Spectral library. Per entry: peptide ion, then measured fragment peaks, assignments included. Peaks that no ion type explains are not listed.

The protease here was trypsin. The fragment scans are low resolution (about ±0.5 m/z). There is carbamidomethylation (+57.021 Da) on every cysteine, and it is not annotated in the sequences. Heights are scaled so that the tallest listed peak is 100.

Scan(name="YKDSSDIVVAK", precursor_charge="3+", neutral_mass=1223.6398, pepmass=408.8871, ms2=[
    (129.1, 3, "y1-H2O"),
    (147.1, 3, "y1"),
    (201.1, 4, "y2-NH3"),
    (218.2, 4, "y2"),
    (265.1, 19, "y5(2+)"),
    (317.2, 18, "y3"),
    (390.2, 14, "b3-NH3"),
    (396.2, 10, "b7-H2O(2+)"),
    (399.2, 100, "y4-NH3"),
    (416.3, 26, "y4"),
    (454.7, 4, "b8(2+)"),
    (504.3, 3, "b9(2+)"),
    (529.4, 7, "y5"),
    (644.4, 4, "y6"),
    (696.3, 15, "b6"),
    (809.4, 8, "b7")
])
Conf.: 99%